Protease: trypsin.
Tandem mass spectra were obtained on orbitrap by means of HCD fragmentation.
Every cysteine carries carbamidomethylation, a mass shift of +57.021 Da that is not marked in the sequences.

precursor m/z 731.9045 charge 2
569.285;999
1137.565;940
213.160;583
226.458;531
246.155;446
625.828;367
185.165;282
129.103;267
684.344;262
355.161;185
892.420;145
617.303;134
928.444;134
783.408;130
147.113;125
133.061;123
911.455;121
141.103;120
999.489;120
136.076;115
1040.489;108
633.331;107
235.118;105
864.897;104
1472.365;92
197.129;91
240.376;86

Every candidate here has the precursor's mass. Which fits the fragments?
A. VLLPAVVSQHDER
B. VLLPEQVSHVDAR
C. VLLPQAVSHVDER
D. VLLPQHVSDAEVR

B, peptide VLLPEQVSHVDAR.

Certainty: near certain, 99%
Marked peaks:
246.16: y2+
684.34: y6+
783.41: y7+
911.46: y8+
1137.57: y10+
569.29: y10++
625.83: y11++
213.16: b2+
185.17: a2+
355.16: int(PEQ)